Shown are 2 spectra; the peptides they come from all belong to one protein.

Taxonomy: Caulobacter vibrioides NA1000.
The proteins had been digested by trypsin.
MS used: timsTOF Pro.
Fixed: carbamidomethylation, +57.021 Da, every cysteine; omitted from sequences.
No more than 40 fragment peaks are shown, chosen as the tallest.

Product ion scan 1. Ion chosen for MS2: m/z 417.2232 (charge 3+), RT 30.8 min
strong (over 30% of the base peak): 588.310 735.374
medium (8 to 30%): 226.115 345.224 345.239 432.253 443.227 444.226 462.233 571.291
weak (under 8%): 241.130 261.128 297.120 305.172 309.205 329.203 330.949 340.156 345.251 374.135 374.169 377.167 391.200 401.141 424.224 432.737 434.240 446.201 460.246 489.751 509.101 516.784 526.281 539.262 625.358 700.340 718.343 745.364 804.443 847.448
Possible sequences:
1) SIADKFQDLGR - 0.99
Interpreted peaks: {"345.224": "y3+", "443.227": "y4-NH3+", "460.246": "y4+", "462.233": "int. ADKF", "489.751": "y8++", "571.291": "y5-NH3+", "588.310": "y5+", "718.343": "y6-NH3+", "735.374": "y6+"}

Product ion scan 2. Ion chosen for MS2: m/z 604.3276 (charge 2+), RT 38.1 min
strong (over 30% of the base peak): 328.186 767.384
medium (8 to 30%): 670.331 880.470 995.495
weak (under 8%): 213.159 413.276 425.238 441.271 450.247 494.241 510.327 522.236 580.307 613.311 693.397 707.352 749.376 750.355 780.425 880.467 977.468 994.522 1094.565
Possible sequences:
1) LVDLPGYGFAR - 0.99
Interpreted peaks: {"213.159": "b2+", "328.186": "b3+", "413.276": "a4+", "425.238": "int. VDLP", "441.271": "b4+", "450.247": "y4+", "522.236": "int. PGYGF", "613.311": "y5+", "670.331": "y6+", "750.355": "y7-NH3+", "767.384": "y7+", "880.467": "y8+", "995.495": "y9+", "1094.565": "y10+"}
Likely also present: TIDVSIEYLR (2+, m/z 604.83): y4+ 580.307, y5+ 693.397, y6+ 780.425, y8+ 994.522

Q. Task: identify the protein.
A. Probable GTP-binding protein EngB (engB, B8H1E7).

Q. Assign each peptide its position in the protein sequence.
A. LVDLPGYGFAR (104-114), SIADKFQDLGR (118-128).

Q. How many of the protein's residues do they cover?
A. A total of 22 of 229 residues (10%).